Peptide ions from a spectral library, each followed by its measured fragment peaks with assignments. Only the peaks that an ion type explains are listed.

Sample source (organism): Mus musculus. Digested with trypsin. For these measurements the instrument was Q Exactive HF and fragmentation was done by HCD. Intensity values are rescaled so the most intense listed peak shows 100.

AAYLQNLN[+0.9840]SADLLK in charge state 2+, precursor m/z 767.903
129.102;31.0 y(1)-H2O
130.086;15.4 y(1)-NH3
136.075;100.0 immonium Y
147.112;29.4 y(1)
260.195;15.2 y(2)
306.143;30.7 b(3)
373.280;7.5 y(3)
646.375;10.4 y(6)
761.402;15.7 y(7)
874.488;7.5 y(8)
988.529;21.5 y(9)
1099.562;13.2 y(10)-NH3
1116.587;11.4 y(10)
1229.672;8.1 y(11)
Assignment confidence: 99%

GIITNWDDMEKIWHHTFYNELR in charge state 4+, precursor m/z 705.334
120.080;83.3 immonium F
136.075;61.4 immonium Y
143.117;100.0 a(2)
159.091;34.4 immonium W
171.112;35.7 b(2)
175.118;24.4 y(1)
187.143;18.4 internal IT-CO
197.128;6.6 internal IT-H2O
215.138;21.3 internal IT
216.097;22.5 internal TN
243.132;10.2 internal EL
284.196;6.7 b(3)
288.201;28.8 y(2)
540.264;15.8 y(8) 2+
694.348;9.5 y(5)
774.022;6.6 y(17) 3+
774.358;12.2 y(17) 3+ iso1
812.033;6.7 y(18) 3+
822.428;7.1 y(12) 2+
841.416;15.9 y(6)
845.716;12.9 y(19) 3+
886.939;8.6 y(13) 2+
942.464;23.0 y(7)
952.463;10.0 y(14) 2+
1009.972;9.1 y(15) 2+
1010.479;12.9 y(15) 2+ iso1
1067.489;21.8 y(16) 2+
1079.523;22.9 y(8)
1160.529;13.7 y(17) 2+
1216.573;11.0 y(9)
1402.657;6.8 y(10)
Assignment confidence: 99%

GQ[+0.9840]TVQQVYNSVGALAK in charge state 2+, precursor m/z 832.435
129.102;20.1 y(1)-H2O
130.086;10.9 y(1)-NH3
136.075;11.1 immonium Y
147.112;22.5 y(1)
159.076;12.0 a(2)
187.070;35.8 b(2)
200.138;41.7 y(2)-H2O
201.123;16.0 y(2)-NH3
218.149;35.6 y(2)
228.133;32.5 internal VQ
231.096;6.0 internal Q[+0.9840]T
242.149;6.4 internal GAL
257.123;15.4 internal QQ
270.107;64.2 b(3)-H2O
288.117;62.5 b(3)
311.170;14.3 internal TVQ-H2O
329.180;13.9 internal TVQ
331.232;19.9 y(3)
356.192;14.6 internal VQQ
359.191;6.5 a(4)
369.175;38.3 b(4)-H2O
387.185;14.5 b(4)
402.270;11.5 y(4)
459.291;46.6 y(5)
497.232;9.4 b(5)-H2O
515.245;6.8 b(5)
558.358;14.6 y(6)
625.292;7.6 b(6)-H2O
630.339;18.5 y(12)-H2O 2+
643.304;7.3 b(6)
645.392;22.4 y(7)
759.434;38.0 y(8)
922.496;100.0 y(9)
1021.564;56.1 y(10)
1132.597;20.5 y(11)-NH3
1149.621;48.7 y(11)
1260.654;29.4 y(12)-NH3
1277.680;39.3 y(12)
1376.746;5.9 y(13)
Assignment confidence: 98%